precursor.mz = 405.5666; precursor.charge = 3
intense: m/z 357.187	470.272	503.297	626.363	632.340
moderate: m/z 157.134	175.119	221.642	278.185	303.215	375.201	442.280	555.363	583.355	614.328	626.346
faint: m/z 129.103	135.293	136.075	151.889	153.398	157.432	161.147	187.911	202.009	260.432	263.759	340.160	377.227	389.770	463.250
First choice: ARELLEAERK
Probability correct: 99%
Formula: C51H91N17O17; Mass error: +0.1 ppm; Share of listed intensity explained: 65%; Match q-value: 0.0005; Source protein: Ubiquitin carboxyl-terminal hydrolase (LOC113501671, A0A7E5WDB1); Location: 507-516; Protein's organism: Trichoplusia ni; Measured neutral mass: 1213.678 Da; Residues whose order the peaks leave open: A1-E3, A7-E8, R9-K10
Ions assigned: y1-H2O 129.103 | y2 303.215 | b3-NH3 340.160 | b3 357.187 | a4 442.280 | b4 470.272 | y4 503.297 | a5 555.363 | b5 583.355 | y5-H2O 614.328 | y5 632.340

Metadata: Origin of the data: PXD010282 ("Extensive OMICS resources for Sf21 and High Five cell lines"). The study covers Spodoptera frugiperda and Trichoplusia ni. Experimental condition: strain: High Five; material: cells; extract: tryptic peptides, high pH reversed-phase prefractionated; method: MaxQuant Andromeda peak list, HCD FTMS. Enzyme used for proteolysis: trypsin. Fragment peaks have been charge-reduced to 1+ wherever their charge could be determined.